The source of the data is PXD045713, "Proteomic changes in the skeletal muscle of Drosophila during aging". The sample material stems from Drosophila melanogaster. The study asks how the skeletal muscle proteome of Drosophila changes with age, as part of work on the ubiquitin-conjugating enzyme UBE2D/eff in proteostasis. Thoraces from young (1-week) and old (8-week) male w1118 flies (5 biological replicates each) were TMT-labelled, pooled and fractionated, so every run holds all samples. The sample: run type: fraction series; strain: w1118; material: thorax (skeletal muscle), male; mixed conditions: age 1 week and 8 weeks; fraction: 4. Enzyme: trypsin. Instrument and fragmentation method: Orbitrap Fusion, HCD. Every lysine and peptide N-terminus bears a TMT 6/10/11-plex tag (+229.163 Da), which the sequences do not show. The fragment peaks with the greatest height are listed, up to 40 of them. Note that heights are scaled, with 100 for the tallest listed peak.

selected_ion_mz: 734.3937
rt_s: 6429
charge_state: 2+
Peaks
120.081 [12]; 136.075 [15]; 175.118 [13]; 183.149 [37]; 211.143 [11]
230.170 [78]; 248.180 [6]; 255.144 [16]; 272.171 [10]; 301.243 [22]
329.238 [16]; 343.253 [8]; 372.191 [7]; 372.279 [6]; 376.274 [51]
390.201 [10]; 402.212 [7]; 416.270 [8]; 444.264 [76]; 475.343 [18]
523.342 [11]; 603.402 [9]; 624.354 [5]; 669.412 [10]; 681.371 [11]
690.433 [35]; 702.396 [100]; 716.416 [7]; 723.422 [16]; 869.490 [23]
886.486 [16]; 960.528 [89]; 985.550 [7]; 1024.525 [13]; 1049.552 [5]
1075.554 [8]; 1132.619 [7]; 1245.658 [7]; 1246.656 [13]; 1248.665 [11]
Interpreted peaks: y1+ +R 175.118, y2+ +P 272.171, y5+ +YVF 681.371, y8+ +PM[Oxidation]V 1024.525, b1+ +V 329.238, b2+ +D 444.264, b7+ 1049.552, y2-NH3+ 255.144, y3-NH3+ 402.212, y8-CH4SO+ 960.528, y9-CH4SO+ 1075.554, b4-CH4SO+ 624.354, b5-CH4SO+ 723.422, b6-CH4SO+ 886.486, b7-CH4SO+ 985.550, b8-CH4SO+ 1132.619, a1+ 301.243, a2+ 416.270, precursor-CH4SO++ 702.396, Imm-F 120.081, Imm-Y 136.075, whole tag 230.170
Proposed peptides:
1) VDPM[Oxidation]VYVFPR, probability 0.98
Modifications: oxidation on M4
Chemical formula: C66[13C]4H107N14[15N]O17S
Error: -4.5 ppm
Matched intensity: 66%
Backbone bonds with an ion: 6 of 9
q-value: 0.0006
Protein: Innexin inx1 (ogre, P27716)